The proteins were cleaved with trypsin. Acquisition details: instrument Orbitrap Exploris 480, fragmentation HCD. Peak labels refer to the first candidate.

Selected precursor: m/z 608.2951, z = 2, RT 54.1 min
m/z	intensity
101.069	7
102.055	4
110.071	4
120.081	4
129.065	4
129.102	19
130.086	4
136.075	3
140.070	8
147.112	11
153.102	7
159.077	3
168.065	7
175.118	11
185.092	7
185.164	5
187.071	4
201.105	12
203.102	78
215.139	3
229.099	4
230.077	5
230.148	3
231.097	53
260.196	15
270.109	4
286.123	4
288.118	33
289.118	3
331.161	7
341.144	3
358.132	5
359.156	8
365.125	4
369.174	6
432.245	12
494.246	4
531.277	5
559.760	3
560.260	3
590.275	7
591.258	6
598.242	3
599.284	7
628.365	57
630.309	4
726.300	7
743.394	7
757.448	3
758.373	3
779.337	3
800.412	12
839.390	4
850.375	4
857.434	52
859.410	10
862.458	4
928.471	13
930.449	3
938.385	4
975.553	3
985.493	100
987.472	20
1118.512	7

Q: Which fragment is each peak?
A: 101.069 (internal GA-CO), 102.055 (imm(E)), 129.065 (internal GA), 129.102 (y1-H2O), 130.086 (y1-NH3), 147.112 (y1), 159.077 (internal EG-CO), 187.071 (internal EG), 203.102 (a2), 230.077 (internal GGD), 231.097 (b2), 260.196 (y2), 270.109 (b3-H2O), 288.118 (b3), 331.161 (a4), 341.144 (b4-H2O), 359.156 (b4), 369.174 (internal GDPV), 432.245 (y4), 599.284 (precursor-H2O(2+)), 628.365 (y6), 743.394 (y7), 800.412 (y8), 857.434 (y9), 928.471 (y10), 938.385 (b11-H2O), 985.493 (y11)

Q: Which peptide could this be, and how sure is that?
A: TEGAGGDPVGDLK
How sure: confident, 99%

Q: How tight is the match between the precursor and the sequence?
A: The theoretical value, m/z 608.2962, yields a relative error of -1.8 ppm.

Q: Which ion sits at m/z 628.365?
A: For m/z 628.365, the assignment is y6: the last 6 residues (PVGDLK), charge 1+.